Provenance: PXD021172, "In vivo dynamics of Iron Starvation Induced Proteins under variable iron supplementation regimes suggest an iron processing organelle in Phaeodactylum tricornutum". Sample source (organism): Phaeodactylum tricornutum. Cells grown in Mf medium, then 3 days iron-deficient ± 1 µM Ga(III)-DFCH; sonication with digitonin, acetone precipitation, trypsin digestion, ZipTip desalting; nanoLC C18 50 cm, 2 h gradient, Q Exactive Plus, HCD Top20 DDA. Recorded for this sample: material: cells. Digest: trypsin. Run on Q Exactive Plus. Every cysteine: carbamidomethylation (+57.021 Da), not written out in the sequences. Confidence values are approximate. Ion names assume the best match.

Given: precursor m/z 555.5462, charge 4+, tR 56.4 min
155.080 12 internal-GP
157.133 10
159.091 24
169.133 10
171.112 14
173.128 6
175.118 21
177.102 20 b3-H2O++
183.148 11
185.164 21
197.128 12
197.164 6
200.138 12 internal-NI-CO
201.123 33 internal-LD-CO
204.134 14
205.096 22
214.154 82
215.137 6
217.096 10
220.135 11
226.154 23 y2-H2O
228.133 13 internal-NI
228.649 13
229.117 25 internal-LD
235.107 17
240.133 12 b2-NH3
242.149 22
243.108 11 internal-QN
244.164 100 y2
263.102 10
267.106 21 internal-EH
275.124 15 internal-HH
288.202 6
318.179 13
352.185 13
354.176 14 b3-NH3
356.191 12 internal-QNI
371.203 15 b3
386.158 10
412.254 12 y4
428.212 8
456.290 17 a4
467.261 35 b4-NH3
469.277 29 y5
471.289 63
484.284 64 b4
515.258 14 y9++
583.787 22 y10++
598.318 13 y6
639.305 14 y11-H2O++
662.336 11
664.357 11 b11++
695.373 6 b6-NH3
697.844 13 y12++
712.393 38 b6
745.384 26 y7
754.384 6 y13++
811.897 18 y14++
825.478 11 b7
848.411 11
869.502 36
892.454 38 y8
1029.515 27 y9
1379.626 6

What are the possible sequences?
KQNILDLVEHHFFEGPAPK
Est. probability: 99%

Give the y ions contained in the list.
y2, y4, y5, y6, y7, y8, y9, y10, y12, y13 and y14.